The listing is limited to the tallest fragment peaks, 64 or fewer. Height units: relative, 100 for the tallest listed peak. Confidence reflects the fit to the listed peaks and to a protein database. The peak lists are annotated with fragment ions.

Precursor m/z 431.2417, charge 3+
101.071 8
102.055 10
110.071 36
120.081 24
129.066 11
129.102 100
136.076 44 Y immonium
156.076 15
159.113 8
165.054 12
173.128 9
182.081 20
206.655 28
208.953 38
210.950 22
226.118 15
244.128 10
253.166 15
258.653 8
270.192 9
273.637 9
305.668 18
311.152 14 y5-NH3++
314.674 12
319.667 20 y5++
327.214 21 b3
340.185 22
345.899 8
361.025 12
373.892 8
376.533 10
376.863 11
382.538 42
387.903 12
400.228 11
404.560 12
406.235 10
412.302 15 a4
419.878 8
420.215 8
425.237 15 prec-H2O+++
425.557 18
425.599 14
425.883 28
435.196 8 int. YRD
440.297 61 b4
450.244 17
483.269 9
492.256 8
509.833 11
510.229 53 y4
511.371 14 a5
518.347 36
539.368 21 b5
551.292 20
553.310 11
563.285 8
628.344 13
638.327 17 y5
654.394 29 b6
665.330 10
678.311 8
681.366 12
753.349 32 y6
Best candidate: ARVIVDKYRDG, secure, 99%
Modifications: none
Theoretical neutral mass: 1290.7044 Da
Precursor mass error: -0.9 ppm
Share of listed intensity explained: 30%
Bonds covered: 5 of 10
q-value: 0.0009
Protein's organism: Homo sapiens
Precursor neutral mass: 1290.703 Da
Termini: one end was not made by the enzyme
Order not fixed by the main ion series: A1-V3, Y8-G11

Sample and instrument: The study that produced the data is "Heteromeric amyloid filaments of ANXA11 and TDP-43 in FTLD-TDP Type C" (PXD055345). Taxonomy: Homo sapiens. Conditions of this sample: material: prefrontal cortex, sarkosyl-insoluble filament extract; clinical group: FTLD-TDP type C; extract: sarkosyl-insoluble, chymotrypsin digest; fraction: 2. Cleavage enzyme: chymotrypsin. Instrument: Q Exactive Plus, HCD.